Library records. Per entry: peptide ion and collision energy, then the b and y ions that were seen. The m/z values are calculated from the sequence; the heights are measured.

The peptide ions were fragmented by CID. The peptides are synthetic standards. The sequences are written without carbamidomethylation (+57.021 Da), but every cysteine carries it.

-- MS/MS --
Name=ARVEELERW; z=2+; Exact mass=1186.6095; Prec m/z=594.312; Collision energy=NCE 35
mass/charge  I            ion
205.097      51           y1
228.146      22           b2
293.153      8            b5^2+
302.166      16           y4^2+
327.214      21           b3
349.695      6            b6^2+
361.198      92           y2
414.217      15           b7^2+
431.209      9            y6^2+
456.257      82           b4
490.241      31           y3
492.267      41           b8^2+
585.299      100          b5
603.325      45           y4
698.383      39           b6
732.367      65           y5
827.426      72           b7
861.410      12           y6
960.479      17           y7
983.527      22           b8
1116.580     15           y8

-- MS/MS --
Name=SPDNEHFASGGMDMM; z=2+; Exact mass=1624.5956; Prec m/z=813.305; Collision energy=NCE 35
mass/charge  I            ion
281.099      4            y2
300.119      2            b3
396.126      3            y3
414.162      3            b4
414.170      3            b7^2+
493.204      1            b9^2+
527.166      4            y4
542.206      10           y10^2+
543.205      5            b5
550.226      53           b11^2+
584.188      3            y5
606.728      3            y11^2+
615.746      2            b12^2+
641.209      29           y6
673.259      71           b13^2+
680.263      7            b6
721.263      19           y13^2+
728.241      16           y7
738.780      49           b14^2+
799.278      7            y8
827.332      7            b7
898.369      29           b8
946.347      9            y9
985.401      100          b9
1042.422     5            b10
1083.406     26           y10
1099.444     7            b11
1212.448     2            y11
1230.484     14           b12
1326.491     2            y12
1345.511     16           b13
1441.518     4            y13
1476.552     2            b14

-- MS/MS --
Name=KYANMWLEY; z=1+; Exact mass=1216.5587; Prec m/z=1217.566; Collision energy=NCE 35
mass/charge  I            ion
363.203      1            b3
424.208      1            y3
477.246      3            b4
608.286      13           b5
610.287      1            y4
741.328      1            y5
794.365      36           b6
855.371      1            y6
907.449      68           b7
926.408      1            y7
1036.492     100          b8
1089.471     3            y8

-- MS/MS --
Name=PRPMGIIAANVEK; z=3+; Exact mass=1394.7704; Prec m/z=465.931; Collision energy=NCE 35
mass/charge  I            ion
147.113      5            y1
176.111      1            b3^2+
188.116      1            y3^2+
241.631      1            b4^2+
245.137      1            y4^2+
254.161      2            b2
270.142      1            b5^2+
276.155      3            y2
280.656      2            y5^2+
316.174      13           y6^2+
326.684      36           b6^2+
372.716      63           y7^2+
375.224      4            y3
383.226      99           b7^2+
418.744      68           b8^2+
429.258      5            y8^2+
454.263      40           b9^2+
457.769      50           y9^2+
482.254      5            b4
489.267      17           y4
511.284      6            b10^2+
523.289      2            y10^2+
539.276      19           b5
560.304      67           y5
571.816      3            y11^2+
625.340      21           b12^2+
631.341      100          y6
649.866      8            y12^2+
652.360      82           b6
744.425      26           y7
765.444      13           b7
836.481      1            b8
914.531      1            y9
1120.630     1            b11

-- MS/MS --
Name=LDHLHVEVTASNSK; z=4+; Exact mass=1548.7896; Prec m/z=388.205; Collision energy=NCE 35
mass/charge  I            ion
147.113      2            y1
206.112      1            b5^3+
218.114      20           y4^2+
229.118      10           b2
234.145      8            y2
239.134      1            b6^3+
240.134      1            b4^2+
253.632      16           y5^2+
282.149      2            b7^3+
304.156      5            y6^2+
308.664      10           b5^2+
315.171      2            b8^3+
348.188      41           y3
358.198      11           b6^2+
395.547      3            y11^3+
401.544      21           b11^3+
418.211      5            y8^2+
422.719      18           b7^2+
435.220      100          y4
439.558      2            b12^3+
441.233      2            y12^3+
467.746      10           y9^2+
468.569      5            b13^3+
472.253      97           b8^2+
479.261      2            b4
479.576      2            y13^3+
506.257      37           y5
522.777      65           b9^2+
536.275      3            y10^2+
558.296      45           b10^2+
592.817      4            y11^2+
601.812      6            b11^2+
607.305      1            y6
616.320      4            b5
661.347      1            y12^2+
702.349      1            b13^2+
715.389      1            b6
844.431      1            b7
943.500      1            b8

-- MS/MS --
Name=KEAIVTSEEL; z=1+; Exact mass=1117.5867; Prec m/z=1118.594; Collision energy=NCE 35
mass/charge  I            ion
329.182      1            b3
442.266      5            b4
477.219      2            y4
541.334      29           b5
578.267      3            y5
642.382      22           b6
677.335      5            y6
729.414      18           b7
790.419      1            y7
858.457      61           b8
861.456      3            y8
987.499      100          b9
990.499      2            y9

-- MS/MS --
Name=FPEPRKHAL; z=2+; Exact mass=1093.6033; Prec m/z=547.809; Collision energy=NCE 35
mass/charge  I            ion
203.139      4            y2
245.128      12           b2
314.166      1            b5^2+
340.198      20           y3
361.227      20           y6^2+
374.171      18           b3
378.214      1            b6^2+
425.748      16           y7^2+
446.743      9            b7^2+
468.293      12           y4
471.224      1            b4
474.275      100          y8^2+
482.262      64           b8^2+
624.394      1            y5
627.325      4            b5
721.447      66           y6
755.420      36           b6
850.489      22           y7
892.479      6            b7
947.542      3            y8
963.516      1            b8

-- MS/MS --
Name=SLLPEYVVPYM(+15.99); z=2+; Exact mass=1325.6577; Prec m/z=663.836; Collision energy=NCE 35
mass/charge  I            ion
201.123      1            b2
314.207      7            b3
329.117      2            y2
411.260      1            b4
426.169      68           y3
525.238      100          y4
540.303      3            b5
624.306      9            y5
703.366      12           b6
787.370      4            y6
802.435      89           b7
901.503      56           b8
916.412      1            y7
998.556      1            b9
1013.465     19           y8
1126.549     1            y9
1161.619     2            b10

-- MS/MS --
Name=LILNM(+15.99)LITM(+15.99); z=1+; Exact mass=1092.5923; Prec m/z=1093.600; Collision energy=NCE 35
mass/charge  I            ion
340.259      1            b3
380.185      2            y3
454.302      2            b4
493.269      4            y4
601.338      33           b5
640.304      8            y5
714.422      81           b6
754.347      16           y6
827.506      100          b7
867.431      32           y7
928.554      57           b8
980.516      2            y8

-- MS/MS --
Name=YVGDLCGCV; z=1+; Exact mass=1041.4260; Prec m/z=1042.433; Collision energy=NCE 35
mass/charge  I            ion
335.138      2            y3
435.187      6            b4
495.169      43           y4
548.271      8            b5
608.253      32           y5
708.302      56           b6
723.280      1            y6
765.324      23           b7
780.302      79           y7
879.370      5            y8
925.354      100          b8

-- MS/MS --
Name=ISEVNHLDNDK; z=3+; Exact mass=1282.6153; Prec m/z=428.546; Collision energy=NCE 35
mass/charge  I            ion
147.113      1            y1
188.595      1            y3^2+
201.123      8            b2
246.108      1            y4^2+
262.140      1            y2
302.650      1            y5^2+
330.166      1            b3
340.672      1            b6^2+
371.180      1            y6^2+
376.183      1            y3
397.214      1            b7^2+
428.201      1            y7^2+
454.727      1            b8^2+
477.736      11           y8^2+
491.210      2            y4
542.257      56           y9^2+
543.277      25           b5
569.262      2            b10^2+
585.773      100          y10^2+
604.294      2            y5
680.336      1            b6
741.353      1            y6
855.396      1            y7
954.464      1            y8

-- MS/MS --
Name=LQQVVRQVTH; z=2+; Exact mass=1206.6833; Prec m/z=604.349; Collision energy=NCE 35
mass/charge  I            ion
242.150      12           b2
257.124      25           y2
356.193      5            y3
362.727      1            b6^2+
370.208      12           b3
370.214      12           y6^2+
419.748      1            y7^2+
426.756      6            b7^2+
469.277      8            b4
476.290      4            b8^2+
483.778      33           y8^2+
484.251      33           y4
526.814      10           b9^2+
547.807      12           y9^2+
568.345      6            b5
640.353      26           y5
724.446      8            b6
739.421      32           y6
838.489      16           y7
852.505      14           b7
951.573      64           b8
966.548      28           y8
1052.621     100          b9
1094.607     1            y9